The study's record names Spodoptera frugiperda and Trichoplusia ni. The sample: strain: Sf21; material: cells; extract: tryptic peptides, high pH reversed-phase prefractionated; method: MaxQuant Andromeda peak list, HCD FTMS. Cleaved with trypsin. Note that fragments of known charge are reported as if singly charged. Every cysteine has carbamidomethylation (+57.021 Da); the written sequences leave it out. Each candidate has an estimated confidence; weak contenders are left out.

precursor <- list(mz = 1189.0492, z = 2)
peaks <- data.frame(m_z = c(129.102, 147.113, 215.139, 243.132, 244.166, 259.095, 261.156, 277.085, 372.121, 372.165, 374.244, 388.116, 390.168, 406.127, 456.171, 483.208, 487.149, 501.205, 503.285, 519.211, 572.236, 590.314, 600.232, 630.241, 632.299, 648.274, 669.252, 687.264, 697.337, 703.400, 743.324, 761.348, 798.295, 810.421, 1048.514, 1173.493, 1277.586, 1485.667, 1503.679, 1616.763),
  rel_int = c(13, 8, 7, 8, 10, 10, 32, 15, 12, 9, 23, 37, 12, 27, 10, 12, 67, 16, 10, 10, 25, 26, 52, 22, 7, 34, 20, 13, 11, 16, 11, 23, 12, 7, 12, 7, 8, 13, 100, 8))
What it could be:
  EIEEM[Oxidation]LLPENDSSLISDDSPK, 90%
PTMs: oxidation on M5
Theoretical neutral mass: 2376.0890 Da
Error: -2.2 ppm
Backbone bonds with an ion: 9 of 20
Interpreted peaks:
b13	1503.679
internal EEM[Oxidation]-H2O	388.116
y6	648.274
internal EEM[Oxidation]	406.127
b6	761.348
b5-H2O	630.241
b13-H2O	1485.667
y1-H2O	129.102
internal EM[Oxidation]L	390.168
y10	1048.514
b4-H2O	483.208
b6-CH4SO	697.337
b6-H2O	743.324
internal IEEM[Oxidation]	519.211
y2	244.166
internal PEND	456.171
b14	1616.763
y1	147.113
y12	1277.586
b2	243.132
b7-CH4SO	810.421
a2	215.139